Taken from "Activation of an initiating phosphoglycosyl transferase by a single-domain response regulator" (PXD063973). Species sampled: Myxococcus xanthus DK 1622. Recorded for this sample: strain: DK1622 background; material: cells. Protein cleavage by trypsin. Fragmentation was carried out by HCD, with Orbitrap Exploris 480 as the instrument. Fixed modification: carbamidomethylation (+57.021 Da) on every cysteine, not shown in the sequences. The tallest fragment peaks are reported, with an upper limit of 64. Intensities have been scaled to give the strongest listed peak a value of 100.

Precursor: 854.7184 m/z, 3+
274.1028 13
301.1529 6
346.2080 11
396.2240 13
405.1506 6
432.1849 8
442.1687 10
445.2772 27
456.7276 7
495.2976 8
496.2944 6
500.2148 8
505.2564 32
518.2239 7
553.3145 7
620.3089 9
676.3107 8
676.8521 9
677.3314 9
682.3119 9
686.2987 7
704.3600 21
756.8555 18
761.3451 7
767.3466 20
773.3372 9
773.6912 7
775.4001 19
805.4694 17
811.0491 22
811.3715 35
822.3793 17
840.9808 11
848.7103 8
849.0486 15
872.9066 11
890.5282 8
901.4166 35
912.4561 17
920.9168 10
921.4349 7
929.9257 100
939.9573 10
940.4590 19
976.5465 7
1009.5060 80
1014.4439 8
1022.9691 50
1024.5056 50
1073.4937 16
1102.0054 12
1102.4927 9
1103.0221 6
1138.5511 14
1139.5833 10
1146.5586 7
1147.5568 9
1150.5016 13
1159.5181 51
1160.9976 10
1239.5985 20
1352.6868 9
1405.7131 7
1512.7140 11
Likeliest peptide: MLN(+0.98)GTWGGTMCLTEPHAGSDVGAAK, probability 0.95
Modifications: deamidation on N3
Monoisotopic mass: 2561.1349 Da
Matched intensity: 64%
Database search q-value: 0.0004
From protein: Acyl-CoA dehydrogenase (MXAN_4671, Q1D3D6)
Taxon: Myxococcus xanthus
Precursor neutral mass: 2561.133 Da
Order not shown by the fragments: M1-L2, G18-D20, G22-K25
Fragment annotation: 274.1028: internal N(+0.98)GT, 346.2080: y4, 445.2772: y5, 456.7276: y10^2+, 500.2148: b5-H2O, 505.2564: y11^2+, 518.2239: b5, 620.3089: y13^2+, 676.8521: y14^2+, 686.2987: b6-H2O, 704.3600: y8, 756.8555: y15^2+, 775.4001: y9, 822.3793: y16^2+, 848.7103: prec-H2O^3+, 849.0486: prec-NH3^3+, 872.9066: y17^2+, 901.4166: y18^2+, 912.4561: y10, 920.9168: y19-H2O^2+, 929.9257: y19^2+, 1009.5060: y11, 1014.4439: y20-NH3^2+, 1022.9691: y20^2+, 1073.4937: y21^2+, 1102.0054: y22^2+, 1138.5511: y12, 1150.5016: y23-H2O^2+, 1159.5181: y23^2+, 1239.5985: y13, 1352.6868: y14, 1512.7140: y15